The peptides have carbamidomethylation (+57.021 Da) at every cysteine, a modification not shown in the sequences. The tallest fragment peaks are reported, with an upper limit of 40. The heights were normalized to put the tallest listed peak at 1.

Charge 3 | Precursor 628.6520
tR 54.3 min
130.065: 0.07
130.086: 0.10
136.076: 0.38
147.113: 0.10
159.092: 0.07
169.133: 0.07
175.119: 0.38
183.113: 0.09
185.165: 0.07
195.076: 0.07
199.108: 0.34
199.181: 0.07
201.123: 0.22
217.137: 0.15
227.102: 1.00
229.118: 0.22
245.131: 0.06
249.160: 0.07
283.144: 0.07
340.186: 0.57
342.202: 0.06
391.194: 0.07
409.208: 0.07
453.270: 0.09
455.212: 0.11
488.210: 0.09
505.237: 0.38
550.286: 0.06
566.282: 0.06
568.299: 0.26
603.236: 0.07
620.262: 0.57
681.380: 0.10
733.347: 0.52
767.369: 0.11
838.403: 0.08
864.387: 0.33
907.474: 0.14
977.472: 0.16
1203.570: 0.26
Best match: LDIPEIPELMIDNTDR 0.99
Theoretical neutral mass: 1882.9346 Da; Error: -0.2 ppm; Backbone bonds with an ion: 11 of 15; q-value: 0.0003; Precursor neutral mass: 1882.934 Da
Explained peaks:
130.065: 0.07 <unassigned>
130.086: 0.10 <unassigned>
136.076: 0.38 <unassigned>
147.113: 0.10 <unassigned>
159.092: 0.07 <unassigned>
169.133: 0.07 <unassigned>
175.119: 0.38 <y1>
183.113: 0.09 <unassigned>
185.165: 0.07 <unassigned>
195.076: 0.07 <unassigned>
199.108: 0.34 <int. PE-CO>
199.181: 0.07 <unassigned>
201.123: 0.22 <a2>
217.137: 0.15 <int. LM-CO>
227.102: 1.00 <int. PE>
229.118: 0.22 <b2>
245.131: 0.06 <int. LM>
249.160: 0.07 <unassigned>
283.144: 0.07 <unassigned>
340.186: 0.57 <int. IPE>
342.202: 0.06 <b3>
391.194: 0.07 <y3>
409.208: 0.07 <unassigned>
453.270: 0.09 <int. IPEI>
455.212: 0.11 <int. DIPE>
488.210: 0.09 <y4-NH3>
505.237: 0.38 <y4>
550.286: 0.06 <b5-H2O>
566.282: 0.06 <int. PEIPE>
568.299: 0.26 <b5>
603.236: 0.07 <y5-NH3>
620.262: 0.57 <y5>
681.380: 0.10 <b6>
733.347: 0.52 <y6>
767.369: 0.11 <unassigned>
838.403: 0.08 <unassigned>
864.387: 0.33 <y7>
907.474: 0.14 <b8>
977.472: 0.16 <y8>
1203.570: 0.26 <y10>

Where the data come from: Digestion was done with trypsin. Spectra were acquired by HCD fragmentation; the instrument was Q Exactive.